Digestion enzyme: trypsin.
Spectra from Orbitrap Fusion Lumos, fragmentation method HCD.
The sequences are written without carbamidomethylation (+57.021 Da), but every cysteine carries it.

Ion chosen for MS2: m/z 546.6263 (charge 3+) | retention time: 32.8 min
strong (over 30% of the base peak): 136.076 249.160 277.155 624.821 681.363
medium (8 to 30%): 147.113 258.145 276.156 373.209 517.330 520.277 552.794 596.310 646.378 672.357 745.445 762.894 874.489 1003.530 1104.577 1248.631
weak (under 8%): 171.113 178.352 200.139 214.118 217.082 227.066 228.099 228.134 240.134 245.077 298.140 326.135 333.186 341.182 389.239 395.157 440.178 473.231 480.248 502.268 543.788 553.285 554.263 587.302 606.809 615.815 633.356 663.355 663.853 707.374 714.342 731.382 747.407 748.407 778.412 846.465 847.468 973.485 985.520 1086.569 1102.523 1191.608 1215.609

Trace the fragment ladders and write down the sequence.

Precursor m/z = 546.6263, charge = 3+, neutral mass = 1636.857 Da.

Beginning at water plus a proton (19.018), read the y ions from the C-terminus:
y1 147.113: +128.095 = K
y2 276.156: +129.043 = E
y3 389.239: +113.083 = L/I
y4 517.330: +128.091 = K
y5 646.378: +129.048 = E
y6 745.445: +99.067 = V
y7 874.489: +129.044 = E
y8 1003.530: +129.041 = E
y9 1104.577: +101.047 = T
y10 1191.608: +87.031 = S
y11 1248.631: +57.023 = G
Spacing between the final y ion and MH+: 389.23 = a gap of unknown composition

Result: [gap 389.23]GSTEEVEKLEK, incomplete where a mass is shown. Leu and Ile weigh the same, so both are written L.

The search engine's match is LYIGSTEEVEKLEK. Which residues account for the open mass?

LYI weighs 389.231, for the gap of 389.23.
Whole peptide: calculated 1636.856 Da, measured 1636.857.

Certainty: firm, 99%
Annotation: y_1 147.11; y_2 276.16; y_3 389.24; y_4 517.33; y_5 646.38; y_6 745.45; y_7 874.49; y_8 1003.53; y_8++ 502.27; y_9 1104.58; y_9++ 552.79; y_10 1191.61; y_10++ 596.31; y_11 1248.63; y_11++ 624.82; y_12++ 681.36; y_13++ 762.89; b_2 277.16; y_2-H2O 258.15; y_8-H2O 985.52; y_9-H2O 1086.57; y_9-H2O++ 543.79; y_10-H2O++ 587.30; y_11-H2O++ 615.82; y_12-H2O++ 672.36; a_2 249.16; int. IG 171.11; immonium Y 136.08